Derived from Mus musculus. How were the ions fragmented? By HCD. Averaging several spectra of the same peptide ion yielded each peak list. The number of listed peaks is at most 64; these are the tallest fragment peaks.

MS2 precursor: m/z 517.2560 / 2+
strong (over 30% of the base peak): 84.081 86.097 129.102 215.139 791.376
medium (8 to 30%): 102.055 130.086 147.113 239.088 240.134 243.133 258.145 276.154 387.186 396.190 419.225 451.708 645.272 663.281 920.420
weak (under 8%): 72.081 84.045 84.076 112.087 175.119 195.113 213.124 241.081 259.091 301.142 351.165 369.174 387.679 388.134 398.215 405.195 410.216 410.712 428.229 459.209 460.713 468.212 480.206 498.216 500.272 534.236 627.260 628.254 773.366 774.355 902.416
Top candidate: IEKEEEEK [confident]
Calculated monoisotopic mass: 1032.4975 Da | From protein: Golgi resident protein GCP60 (Acbd3, Q8BMP6) | Order taken from the database: none
Marked peaks:
147.113 y1
276.154 y2
405.195 y3
534.236 y4
663.281 y5
791.376 y6
396.190 y6^2+
920.420 y7
460.713 y7^2+
243.133 b2
500.272 b4
129.102 y1-18
130.086 y1-17
258.145 y2-18
387.186 y3-18
645.272 y5-18
773.366 y6-18
774.355 y6-17
387.679 y6-17^2+
902.416 y7-18
451.708 y7-18^2+
215.139 a2
241.081 EE-18 internal
259.091 EE internal
388.134 EEE internal
84.045 immonium E-18
84.081 immonium K-17
86.097 immonium L/I
102.055 immonium E